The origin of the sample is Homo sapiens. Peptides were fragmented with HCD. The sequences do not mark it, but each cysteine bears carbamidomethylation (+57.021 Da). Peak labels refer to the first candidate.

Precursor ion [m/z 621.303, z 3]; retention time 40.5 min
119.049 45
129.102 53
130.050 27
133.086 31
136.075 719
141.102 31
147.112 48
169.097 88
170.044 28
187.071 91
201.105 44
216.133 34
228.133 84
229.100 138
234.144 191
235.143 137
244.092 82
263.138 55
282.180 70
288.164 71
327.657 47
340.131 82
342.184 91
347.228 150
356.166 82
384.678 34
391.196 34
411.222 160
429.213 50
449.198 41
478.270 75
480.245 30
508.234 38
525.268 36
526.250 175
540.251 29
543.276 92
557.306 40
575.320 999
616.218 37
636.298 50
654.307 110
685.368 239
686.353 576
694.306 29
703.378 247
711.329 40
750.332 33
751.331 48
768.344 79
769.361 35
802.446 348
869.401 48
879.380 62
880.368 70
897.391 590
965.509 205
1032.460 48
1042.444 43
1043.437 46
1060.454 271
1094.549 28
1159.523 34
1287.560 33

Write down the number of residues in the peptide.
17 amino acid residues.

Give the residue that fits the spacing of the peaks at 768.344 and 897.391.
The residue mass of glutamate (E) is 129.043, which matches the gap of 129.047.

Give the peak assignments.
129.10	y1-H2O
136.08	imm Y
141.10	a2
147.11	y1
169.10	b2
187.07	int. GE
201.11	int. PM-CO
216.13	y2-H2O
228.13	int. VQ
229.10	int. PM
234.14	y2
235.14	int. YV-CO
244.09	int. DQ
263.14	int. YV
282.18	b3
288.16	y5^2
342.18	int. PML
347.23	y3
391.20	int. YVQ
411.22	b4
429.21	int. PMLS
478.27	y4
508.23	b5-H2O
526.25	b5
557.31	y5-H2O
575.32	y5
636.30	b6-H2O
654.31	b6
685.37	y6-H2O
686.35	y6-NH3
694.31	b7-NH3
703.38	y6
711.33	b7
750.33	b8-H2O
768.34	b8
802.45	y7
869.40	a9
879.38	b9-H2O
880.37	b9-NH3
897.39	b9
965.51	y8
1032.46	a10
1042.44	b10-H2O
1043.44	b10-NH3
1060.45	b10
1094.55	y9
1159.52	b11

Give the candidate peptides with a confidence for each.
1) PAIEDQGGEYVQPMLSK 0.99

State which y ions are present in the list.
y1, y2, y3, y4, y5, y6, y7, y8 and y9.

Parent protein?
Transport and Golgi organization protein 2 homolog (TANGO2, Q6ICL3), residues 207 to 223.